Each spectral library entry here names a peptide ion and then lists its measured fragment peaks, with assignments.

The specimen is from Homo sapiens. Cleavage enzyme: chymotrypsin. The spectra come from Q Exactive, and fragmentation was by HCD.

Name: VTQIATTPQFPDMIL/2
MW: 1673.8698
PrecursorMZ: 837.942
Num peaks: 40
120.0809 351 imm(F)
213.0868 878
226.1184 422
230.1132 338
245.1856 392 y2
311.1711 532 b3-H2O
329.1817 529 b3
343.1974 176 internal TQI
344.1273 999 internal PDM
360.1554 269 internal FPD
373.1856 541 internal PQF
379.2061 205
414.2268 173
429.2162 373
441.1436 319
442.2662 337 b4
457.2111 540 internal PDMI
459.1538 168
474.2343 172 internal TPQF
497.2704 195
513.3062 301 b5
585.2661 679 internal PQFPD
588.2133 266
588.3074 759 y5
596.3399 315 b6-H2O
604.2794 192
614.3503 216 b6
679.3770 369
686.3080 163
686.4004 869
697.3875 644 b7-H2O
715.4003 218 b7
716.3042 461 internal PQFPDM
735.3746 412 y6
829.3903 412
849.4607 230
960.4853 763 y8
1051.5284 318
1069.5687 179 b10-H2O
1087.5759 237 b10
Match confidence: 99%